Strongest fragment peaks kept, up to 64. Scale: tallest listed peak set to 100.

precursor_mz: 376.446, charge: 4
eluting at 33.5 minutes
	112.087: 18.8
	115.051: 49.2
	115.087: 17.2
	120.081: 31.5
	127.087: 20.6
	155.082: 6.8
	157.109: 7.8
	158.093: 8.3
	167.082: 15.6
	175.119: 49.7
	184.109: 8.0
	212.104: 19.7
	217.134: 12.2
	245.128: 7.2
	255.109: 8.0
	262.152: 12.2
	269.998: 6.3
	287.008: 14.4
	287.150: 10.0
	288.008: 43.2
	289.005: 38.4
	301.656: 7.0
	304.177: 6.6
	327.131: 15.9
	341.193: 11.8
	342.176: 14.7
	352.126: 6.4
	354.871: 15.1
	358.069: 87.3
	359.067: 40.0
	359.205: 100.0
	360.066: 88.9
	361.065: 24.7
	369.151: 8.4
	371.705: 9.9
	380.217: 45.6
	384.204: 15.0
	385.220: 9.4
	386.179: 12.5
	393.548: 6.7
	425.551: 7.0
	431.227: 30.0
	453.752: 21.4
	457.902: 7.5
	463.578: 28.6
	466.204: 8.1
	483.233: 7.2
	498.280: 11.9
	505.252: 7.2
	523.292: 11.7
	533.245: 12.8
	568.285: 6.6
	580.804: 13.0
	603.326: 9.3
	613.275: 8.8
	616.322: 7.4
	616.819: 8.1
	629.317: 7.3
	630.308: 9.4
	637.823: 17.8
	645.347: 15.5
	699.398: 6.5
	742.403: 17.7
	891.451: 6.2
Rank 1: GGPNDRFPFRPSR - 99%
Molecular formula: C66H99N23O18 | Explained intensity: 54% | Neutral mass: 1501.755 Da | Order not fixed by the main ion series: N4-D5, P8-R10
Peaks accounted for: {"y1": 175.119, "y2": 262.152, "y3": 359.205, "y6++": 380.217, "y7++": 453.752, "y8+++": 354.871, "y10+++": 431.227, "y11+++": 463.578, "b2": 115.051, "b3": 212.104, "y1-H2O": 157.109, "y1-NH3": 158.093, "y2-NH3": 245.128, "y3-H2O": 341.193, "y3-NH3": 342.176, "y4-NH3": 498.280, "y5-NH3": 645.347, "y6-NH3": 742.403, "y6-NH3++": 371.705, "y8-NH3++": 523.292, "y9-NH3++": 580.804, "y10-NH3++": 637.823, "a3": 184.109, "int GP-CO": 127.087, "int GP": 155.082, "int RF": 304.177, "int PND": 327.131, "int NDR": 386.179, "int PNDR": 483.233, "int NDRF": 533.245, "imm R-NH3": 112.087, "imm F": 120.081}

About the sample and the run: In terms of species, the sample is from Homo sapiens. Proteins were cut into peptides with trypsin. Fragmentation by HCD.